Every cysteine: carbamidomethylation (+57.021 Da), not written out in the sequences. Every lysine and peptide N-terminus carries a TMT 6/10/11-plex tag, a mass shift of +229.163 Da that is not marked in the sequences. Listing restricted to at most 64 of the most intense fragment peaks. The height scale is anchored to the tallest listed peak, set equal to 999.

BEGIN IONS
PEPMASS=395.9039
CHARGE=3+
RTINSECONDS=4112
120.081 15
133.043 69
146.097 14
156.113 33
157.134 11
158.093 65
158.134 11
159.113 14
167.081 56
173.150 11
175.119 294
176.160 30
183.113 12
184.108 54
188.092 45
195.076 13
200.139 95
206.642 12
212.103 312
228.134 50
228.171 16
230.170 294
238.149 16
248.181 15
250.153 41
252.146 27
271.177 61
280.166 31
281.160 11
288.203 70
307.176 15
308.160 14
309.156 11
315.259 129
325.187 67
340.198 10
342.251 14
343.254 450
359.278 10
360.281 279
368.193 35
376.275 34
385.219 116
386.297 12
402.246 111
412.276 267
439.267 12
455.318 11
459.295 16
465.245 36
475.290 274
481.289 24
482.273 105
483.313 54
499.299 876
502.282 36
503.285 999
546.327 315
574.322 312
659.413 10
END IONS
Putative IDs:
1. LCAIPNLR: 0.99
PTMs: only the fixed ones
Formula: C49[13C]4H93N14[15N]O13S
Precursor error: -0.3 ppm
Cleavages seen: 7 of 7
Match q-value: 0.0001
Source protein: Albumin (Alb, P07724)
Position in protein: 98-105
Matched peaks:
| m/z | ion |
|---|---|
| 133.043 | imm(C(cam)) |
| 158.093 | y(1)-NH3 |
| 175.119 | y(1) |
| 184.108 | int(PN-CO) |
| 200.139 | int(NL-CO) |
| 212.103 | int(PN) |
| 228.134 | int(NL) |
| 230.170 | whole tag |
| 250.153 | y(4)(2+) |
| 271.177 | y(2)-NH3 |
| 288.203 | y(2) |
| 315.259 | a(1) |
| 325.187 | int(IPN) |
| 343.254 | b(1) |
| 385.219 | y(3)-NH3 |
| 402.246 | y(3) |
| 475.290 | a(2) |
| 481.289 | y(4)-H2O |
| 482.273 | y(4)-NH3 |
| 499.299 | y(4) |
| 503.285 | b(2) |
| 546.327 | a(3) |
| 574.322 | b(3) |

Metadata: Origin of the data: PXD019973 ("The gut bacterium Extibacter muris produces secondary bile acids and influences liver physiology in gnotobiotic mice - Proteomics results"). The biological source of the sample is Mus musculus. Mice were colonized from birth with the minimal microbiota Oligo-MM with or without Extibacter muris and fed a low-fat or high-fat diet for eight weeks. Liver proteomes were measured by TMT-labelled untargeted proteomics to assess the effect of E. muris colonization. Sample conditions: material: liver. Cleavage enzyme: trypsin. Mass spectrometer used: Q Exactive HF.